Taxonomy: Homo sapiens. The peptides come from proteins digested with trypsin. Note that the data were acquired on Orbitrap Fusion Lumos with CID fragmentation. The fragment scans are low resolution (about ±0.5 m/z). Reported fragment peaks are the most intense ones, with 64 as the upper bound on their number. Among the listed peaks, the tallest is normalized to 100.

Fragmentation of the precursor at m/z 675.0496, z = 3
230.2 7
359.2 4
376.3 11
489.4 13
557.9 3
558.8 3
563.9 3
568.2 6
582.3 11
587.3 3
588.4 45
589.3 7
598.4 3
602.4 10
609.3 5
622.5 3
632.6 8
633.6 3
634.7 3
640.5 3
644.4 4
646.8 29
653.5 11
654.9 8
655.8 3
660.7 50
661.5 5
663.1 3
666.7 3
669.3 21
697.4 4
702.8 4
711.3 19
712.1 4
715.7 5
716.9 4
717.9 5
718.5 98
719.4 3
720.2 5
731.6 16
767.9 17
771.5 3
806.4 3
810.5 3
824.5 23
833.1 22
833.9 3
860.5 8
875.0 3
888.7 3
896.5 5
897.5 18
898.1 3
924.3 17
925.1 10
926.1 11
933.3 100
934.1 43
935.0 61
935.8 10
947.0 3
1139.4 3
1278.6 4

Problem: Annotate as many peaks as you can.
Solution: 718.5 is y8^2+ | 588.4 is b3 | 646.8 is b7^2+ | 833.1 is y10^2+ | 669.3 is precursor-H2O^3+ | 711.3 is b8^2+ | 767.9 is b9^2+ | 731.6 is y4 | 489.4 is y2 | 582.3 is b6^2+ | 376.3 is y1 | 602.4 is y3 | 860.5 is y5 | 589.3 is b3 13C | 609.3 is y6^2+ | 359.2 is b1 | 806.4 is b5

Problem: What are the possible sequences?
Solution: [TMT6plex]-ENDSMK[TMT6plex]EELLK[TMT6plex]
How sure: near certain, 99%

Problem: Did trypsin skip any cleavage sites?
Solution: The enzyme failed to cut after K6, giving a count of 1.

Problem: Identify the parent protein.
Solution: Microtubule cross-linking factor 2 (MTCL2, O94964), residues 408 to 418.

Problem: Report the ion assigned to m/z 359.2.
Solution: The ion b1 accounts for m/z 359.2: the first residue (E), charge 1+.

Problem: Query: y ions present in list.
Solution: y1, y2, y3, y4, y5, y6, y8 and y10.